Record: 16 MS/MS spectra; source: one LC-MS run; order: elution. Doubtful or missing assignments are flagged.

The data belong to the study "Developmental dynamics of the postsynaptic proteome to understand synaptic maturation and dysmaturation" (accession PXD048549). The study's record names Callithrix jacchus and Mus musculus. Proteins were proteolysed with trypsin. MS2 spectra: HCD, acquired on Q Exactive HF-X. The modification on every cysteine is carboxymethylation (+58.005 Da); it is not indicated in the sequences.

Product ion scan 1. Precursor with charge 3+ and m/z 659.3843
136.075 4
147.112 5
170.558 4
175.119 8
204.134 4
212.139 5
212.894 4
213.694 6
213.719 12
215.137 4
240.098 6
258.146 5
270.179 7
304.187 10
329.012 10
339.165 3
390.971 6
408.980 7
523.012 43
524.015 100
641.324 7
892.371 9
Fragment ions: nothing assigned
Best hit: unassigned

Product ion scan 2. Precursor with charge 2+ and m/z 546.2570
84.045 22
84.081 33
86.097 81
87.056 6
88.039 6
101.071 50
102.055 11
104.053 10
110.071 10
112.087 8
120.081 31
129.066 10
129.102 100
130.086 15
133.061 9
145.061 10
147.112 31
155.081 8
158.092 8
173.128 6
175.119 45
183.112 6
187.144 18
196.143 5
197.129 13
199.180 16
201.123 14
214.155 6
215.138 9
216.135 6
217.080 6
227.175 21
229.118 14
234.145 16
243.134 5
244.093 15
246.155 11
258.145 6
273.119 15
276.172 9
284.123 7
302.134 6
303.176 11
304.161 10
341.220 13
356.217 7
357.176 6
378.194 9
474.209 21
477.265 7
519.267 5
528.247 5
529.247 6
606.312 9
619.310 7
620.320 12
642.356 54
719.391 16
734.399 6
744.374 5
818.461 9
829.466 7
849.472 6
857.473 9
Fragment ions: nothing assigned
Best hit: unidentified

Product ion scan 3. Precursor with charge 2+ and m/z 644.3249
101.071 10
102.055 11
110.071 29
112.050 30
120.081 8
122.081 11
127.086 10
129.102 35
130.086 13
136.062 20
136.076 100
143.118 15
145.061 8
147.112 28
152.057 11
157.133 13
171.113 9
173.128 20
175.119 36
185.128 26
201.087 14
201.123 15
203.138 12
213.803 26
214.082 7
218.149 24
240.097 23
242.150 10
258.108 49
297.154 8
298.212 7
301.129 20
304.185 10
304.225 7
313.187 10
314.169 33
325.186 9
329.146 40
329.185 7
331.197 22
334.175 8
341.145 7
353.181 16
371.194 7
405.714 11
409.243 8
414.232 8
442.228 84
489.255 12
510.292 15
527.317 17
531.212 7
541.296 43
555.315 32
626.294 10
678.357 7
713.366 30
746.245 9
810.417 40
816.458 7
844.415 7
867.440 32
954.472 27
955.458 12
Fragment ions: nothing assigned
Best hit: unidentified

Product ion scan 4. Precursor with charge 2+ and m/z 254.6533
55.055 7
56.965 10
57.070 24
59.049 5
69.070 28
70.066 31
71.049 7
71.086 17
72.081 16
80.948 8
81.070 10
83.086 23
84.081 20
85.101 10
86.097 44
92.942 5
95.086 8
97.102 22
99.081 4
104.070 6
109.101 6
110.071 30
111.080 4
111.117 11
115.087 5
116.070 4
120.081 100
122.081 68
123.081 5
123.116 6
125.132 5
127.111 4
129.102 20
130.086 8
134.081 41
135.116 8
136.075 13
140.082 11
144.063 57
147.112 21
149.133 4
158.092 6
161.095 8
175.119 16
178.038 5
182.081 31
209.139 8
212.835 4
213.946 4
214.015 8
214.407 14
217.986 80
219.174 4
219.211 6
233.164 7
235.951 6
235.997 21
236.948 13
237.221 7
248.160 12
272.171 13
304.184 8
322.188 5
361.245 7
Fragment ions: nothing assigned
Best hit: none found

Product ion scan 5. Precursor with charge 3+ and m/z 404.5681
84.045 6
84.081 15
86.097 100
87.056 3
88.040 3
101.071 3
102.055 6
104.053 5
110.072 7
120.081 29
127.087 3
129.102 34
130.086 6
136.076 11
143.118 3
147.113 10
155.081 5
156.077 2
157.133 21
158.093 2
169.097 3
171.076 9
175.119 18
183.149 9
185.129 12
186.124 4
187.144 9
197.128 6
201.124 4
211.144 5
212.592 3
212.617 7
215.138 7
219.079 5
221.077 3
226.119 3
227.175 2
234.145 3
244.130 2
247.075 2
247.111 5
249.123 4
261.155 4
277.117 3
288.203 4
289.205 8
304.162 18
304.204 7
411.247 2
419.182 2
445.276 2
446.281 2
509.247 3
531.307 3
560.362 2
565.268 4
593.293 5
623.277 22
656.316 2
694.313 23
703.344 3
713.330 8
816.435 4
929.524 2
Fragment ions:
84.045  imm E-H2O
84.081  imm K-NH3
86.097  imm L/I
102.055  imm E
110.072  imm H
136.076  imm Y
158.093  y1-NH3
169.097  b2-NH3
175.119  y1
186.124  b2
411.247  y3
703.344  y5
816.435  y6
929.524  y7
Best hit: GKPLLEYHVR (favoured, 75%); else other (outside chance, 25%)

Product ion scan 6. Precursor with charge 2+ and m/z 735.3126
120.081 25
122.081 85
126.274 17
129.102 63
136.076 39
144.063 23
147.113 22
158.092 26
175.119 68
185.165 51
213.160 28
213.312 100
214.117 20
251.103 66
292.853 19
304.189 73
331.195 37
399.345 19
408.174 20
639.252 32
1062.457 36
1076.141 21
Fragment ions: nothing assigned
Best hit: unassigned

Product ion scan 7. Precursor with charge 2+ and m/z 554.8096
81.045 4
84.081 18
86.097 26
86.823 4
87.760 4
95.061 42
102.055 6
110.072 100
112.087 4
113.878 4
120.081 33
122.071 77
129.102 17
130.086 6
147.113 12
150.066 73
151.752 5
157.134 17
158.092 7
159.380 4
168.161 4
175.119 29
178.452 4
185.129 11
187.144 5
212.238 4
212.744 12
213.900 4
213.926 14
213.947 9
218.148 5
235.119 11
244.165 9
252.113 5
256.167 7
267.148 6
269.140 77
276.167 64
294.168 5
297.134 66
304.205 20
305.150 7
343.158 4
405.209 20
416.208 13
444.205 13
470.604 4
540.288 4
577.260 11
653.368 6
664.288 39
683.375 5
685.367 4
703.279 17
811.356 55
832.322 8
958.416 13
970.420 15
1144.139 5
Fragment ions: nothing assigned
Best hit: not identified

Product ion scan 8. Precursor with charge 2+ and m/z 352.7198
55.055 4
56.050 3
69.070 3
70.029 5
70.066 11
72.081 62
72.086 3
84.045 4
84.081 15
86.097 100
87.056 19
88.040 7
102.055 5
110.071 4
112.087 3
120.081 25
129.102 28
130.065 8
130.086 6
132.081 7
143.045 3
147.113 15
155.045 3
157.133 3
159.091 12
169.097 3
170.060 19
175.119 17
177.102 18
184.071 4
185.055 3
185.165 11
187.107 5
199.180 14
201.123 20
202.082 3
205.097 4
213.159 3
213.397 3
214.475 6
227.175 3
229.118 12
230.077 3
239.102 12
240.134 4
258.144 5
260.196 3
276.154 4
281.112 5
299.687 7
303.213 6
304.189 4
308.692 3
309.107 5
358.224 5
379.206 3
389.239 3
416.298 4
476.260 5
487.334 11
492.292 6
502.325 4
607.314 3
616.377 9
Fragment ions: nothing assigned
Best hit: no confident match

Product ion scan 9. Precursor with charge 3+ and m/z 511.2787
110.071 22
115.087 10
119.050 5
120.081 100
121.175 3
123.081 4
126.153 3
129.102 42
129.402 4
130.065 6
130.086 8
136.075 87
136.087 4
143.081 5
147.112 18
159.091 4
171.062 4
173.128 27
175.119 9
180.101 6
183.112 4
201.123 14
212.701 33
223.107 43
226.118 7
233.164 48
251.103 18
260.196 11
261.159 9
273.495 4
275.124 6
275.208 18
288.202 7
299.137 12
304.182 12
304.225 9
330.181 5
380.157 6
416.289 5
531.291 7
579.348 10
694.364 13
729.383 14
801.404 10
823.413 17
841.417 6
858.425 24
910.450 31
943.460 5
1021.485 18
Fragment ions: nothing assigned
Best hit: not identified

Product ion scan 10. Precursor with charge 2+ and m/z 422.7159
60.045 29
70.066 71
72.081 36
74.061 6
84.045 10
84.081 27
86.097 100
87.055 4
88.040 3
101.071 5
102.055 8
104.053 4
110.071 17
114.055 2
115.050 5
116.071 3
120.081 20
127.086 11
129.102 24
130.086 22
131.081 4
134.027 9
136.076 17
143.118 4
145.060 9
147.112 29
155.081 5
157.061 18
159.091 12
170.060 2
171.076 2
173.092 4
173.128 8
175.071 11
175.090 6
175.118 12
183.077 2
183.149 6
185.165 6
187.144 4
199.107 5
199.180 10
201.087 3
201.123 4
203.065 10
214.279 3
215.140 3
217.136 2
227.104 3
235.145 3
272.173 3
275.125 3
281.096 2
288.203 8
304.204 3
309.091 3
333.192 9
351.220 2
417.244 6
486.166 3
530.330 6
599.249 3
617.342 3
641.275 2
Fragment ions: nothing assigned
Best hit: no peptide assigned

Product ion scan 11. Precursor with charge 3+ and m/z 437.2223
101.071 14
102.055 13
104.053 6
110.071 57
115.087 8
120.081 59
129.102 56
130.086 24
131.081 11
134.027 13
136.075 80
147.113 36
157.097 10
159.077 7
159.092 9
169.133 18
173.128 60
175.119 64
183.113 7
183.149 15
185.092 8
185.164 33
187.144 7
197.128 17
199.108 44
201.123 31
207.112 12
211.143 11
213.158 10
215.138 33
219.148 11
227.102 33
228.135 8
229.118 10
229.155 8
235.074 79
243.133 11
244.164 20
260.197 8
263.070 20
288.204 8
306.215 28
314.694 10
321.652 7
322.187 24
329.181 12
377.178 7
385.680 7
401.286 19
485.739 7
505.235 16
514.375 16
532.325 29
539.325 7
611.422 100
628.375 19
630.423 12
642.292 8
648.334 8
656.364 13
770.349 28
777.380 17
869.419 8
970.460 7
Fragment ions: nothing assigned
Best hit: unidentified

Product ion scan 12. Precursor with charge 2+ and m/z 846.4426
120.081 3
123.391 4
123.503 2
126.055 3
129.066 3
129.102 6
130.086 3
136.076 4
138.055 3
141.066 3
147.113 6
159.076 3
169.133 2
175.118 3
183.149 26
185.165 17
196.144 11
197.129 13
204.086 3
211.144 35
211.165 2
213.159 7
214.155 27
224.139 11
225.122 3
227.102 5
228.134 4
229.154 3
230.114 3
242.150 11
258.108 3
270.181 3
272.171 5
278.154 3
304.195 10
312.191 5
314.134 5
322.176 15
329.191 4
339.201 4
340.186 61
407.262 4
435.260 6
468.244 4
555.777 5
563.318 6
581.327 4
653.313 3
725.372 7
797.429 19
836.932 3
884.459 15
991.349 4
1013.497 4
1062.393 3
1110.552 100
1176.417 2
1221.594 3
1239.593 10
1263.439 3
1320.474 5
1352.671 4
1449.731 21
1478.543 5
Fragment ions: nothing assigned
Best hit: no confident match

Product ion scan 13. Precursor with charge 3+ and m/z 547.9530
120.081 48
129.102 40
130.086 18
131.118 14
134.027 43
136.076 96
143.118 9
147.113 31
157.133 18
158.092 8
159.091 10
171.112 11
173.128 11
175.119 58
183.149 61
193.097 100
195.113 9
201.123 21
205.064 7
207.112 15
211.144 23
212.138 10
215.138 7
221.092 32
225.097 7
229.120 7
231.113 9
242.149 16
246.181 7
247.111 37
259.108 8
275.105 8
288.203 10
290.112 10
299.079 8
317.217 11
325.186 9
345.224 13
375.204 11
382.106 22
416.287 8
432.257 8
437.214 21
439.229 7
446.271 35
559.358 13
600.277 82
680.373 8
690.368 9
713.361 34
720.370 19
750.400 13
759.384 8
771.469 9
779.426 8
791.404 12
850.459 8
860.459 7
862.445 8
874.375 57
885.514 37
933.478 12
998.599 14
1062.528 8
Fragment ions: nothing assigned
Best hit: no confident match

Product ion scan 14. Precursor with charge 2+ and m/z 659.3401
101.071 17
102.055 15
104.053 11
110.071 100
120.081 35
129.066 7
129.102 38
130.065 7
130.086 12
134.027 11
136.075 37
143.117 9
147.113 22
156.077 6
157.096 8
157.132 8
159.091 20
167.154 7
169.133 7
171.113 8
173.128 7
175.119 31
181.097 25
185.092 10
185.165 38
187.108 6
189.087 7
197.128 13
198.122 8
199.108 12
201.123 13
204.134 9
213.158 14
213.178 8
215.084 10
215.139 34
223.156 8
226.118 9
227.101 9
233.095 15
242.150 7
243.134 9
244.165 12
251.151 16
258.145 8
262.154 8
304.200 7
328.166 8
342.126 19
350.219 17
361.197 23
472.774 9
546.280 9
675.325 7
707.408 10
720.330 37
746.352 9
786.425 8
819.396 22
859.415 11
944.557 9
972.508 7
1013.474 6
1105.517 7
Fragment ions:
102.055  imm E
129.102  y1-H2O
130.086  y1-NH3
147.113  y1
159.091  imm W
185.165  a2
187.108  y2-NH3
204.134  y2
213.158  b2
1105.517  y9
Best hit: VIELENWTEGK (outside chance, 35%); else other (favoured, 65%)

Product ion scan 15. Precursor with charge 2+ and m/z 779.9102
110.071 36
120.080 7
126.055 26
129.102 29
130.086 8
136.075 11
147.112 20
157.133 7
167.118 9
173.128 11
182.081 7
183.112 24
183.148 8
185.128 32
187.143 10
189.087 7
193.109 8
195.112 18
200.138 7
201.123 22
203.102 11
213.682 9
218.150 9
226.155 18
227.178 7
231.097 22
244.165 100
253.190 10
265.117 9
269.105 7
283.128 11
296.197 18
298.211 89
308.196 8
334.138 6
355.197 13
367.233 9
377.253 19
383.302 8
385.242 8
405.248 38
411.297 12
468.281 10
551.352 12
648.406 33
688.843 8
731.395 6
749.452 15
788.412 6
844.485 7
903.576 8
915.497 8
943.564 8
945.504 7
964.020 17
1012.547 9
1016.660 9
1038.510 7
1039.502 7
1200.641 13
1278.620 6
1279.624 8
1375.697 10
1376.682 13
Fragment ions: nothing assigned
Best hit: no reliable match

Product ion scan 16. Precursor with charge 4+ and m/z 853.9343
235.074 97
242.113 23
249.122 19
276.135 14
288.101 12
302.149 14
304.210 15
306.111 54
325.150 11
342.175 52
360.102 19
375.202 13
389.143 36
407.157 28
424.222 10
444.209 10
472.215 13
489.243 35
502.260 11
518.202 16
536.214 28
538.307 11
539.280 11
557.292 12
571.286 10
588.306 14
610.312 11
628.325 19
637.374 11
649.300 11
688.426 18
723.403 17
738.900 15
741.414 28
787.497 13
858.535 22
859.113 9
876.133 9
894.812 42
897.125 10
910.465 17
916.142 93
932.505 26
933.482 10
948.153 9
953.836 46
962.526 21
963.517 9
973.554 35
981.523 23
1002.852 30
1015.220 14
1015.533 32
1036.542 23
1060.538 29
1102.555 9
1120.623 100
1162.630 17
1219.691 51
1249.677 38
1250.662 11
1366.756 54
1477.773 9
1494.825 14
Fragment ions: nothing assigned
Best hit: none found